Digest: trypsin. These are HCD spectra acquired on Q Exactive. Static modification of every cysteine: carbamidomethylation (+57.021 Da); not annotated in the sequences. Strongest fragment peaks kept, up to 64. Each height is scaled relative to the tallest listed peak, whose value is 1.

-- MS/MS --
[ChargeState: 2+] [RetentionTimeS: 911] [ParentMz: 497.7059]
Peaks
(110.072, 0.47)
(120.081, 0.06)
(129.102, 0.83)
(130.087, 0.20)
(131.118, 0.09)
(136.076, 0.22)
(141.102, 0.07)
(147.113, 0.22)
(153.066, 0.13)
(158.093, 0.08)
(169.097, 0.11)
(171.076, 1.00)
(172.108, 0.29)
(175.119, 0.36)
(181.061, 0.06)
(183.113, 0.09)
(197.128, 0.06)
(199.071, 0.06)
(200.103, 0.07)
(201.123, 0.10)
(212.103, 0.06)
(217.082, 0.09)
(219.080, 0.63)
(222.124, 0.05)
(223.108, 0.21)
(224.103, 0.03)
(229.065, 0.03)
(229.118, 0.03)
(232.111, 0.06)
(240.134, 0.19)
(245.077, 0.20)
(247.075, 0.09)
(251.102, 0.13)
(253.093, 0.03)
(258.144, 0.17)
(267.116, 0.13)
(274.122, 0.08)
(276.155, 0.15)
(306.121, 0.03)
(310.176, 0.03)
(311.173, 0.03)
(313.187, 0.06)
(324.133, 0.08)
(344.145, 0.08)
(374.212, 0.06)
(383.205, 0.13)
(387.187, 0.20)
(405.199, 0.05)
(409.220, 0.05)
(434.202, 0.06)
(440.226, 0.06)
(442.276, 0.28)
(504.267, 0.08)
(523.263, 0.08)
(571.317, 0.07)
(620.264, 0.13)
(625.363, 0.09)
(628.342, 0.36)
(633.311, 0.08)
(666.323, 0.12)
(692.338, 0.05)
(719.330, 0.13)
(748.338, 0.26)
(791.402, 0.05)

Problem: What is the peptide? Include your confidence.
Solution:
#1 DMDEVEEK	0.99

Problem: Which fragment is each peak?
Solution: 129.102: y1-H2O, 130.087: y1-NH3, 147.113: y1, 219.080: a2, 229.065: b2-H2O, 247.075: b2, 258.144: y2-H2O, 276.155: y2, 344.145: int(DEV), 387.187: y3-H2O, 405.199: y3, 504.267: y4, 633.311: y5, 748.338: y6

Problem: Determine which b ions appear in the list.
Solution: b2.